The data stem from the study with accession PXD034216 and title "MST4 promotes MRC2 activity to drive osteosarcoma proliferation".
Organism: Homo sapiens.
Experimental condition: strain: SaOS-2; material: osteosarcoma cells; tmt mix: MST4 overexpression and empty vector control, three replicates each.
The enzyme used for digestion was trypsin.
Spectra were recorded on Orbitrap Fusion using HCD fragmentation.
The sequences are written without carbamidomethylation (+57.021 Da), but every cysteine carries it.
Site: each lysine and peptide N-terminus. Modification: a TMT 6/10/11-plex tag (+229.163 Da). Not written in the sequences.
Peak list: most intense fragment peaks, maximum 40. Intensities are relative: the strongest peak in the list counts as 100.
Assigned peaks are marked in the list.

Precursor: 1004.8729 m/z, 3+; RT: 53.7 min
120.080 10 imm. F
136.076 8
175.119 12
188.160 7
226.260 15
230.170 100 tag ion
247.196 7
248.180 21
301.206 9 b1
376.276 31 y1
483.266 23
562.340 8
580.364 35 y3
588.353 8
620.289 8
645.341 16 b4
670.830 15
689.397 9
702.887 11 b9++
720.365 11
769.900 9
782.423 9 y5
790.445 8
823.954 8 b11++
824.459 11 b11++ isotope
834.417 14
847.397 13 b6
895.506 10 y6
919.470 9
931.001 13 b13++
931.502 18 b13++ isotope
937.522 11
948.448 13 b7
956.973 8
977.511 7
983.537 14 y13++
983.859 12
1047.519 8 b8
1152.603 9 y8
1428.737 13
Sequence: ATQDSDTVKLEVDQELSN(deam)GFK - very strong, 98%
Formula: C122[13C]12H217N28[15N]3O46
Calculated mass: 3011.5908 Da
Precursor neutral mass: 3011.597 Da
Residues the ladder does not order: T2-D4, S5-D6, L10-E11, V12-D13, Q14-E15, S17-N18, G19-F20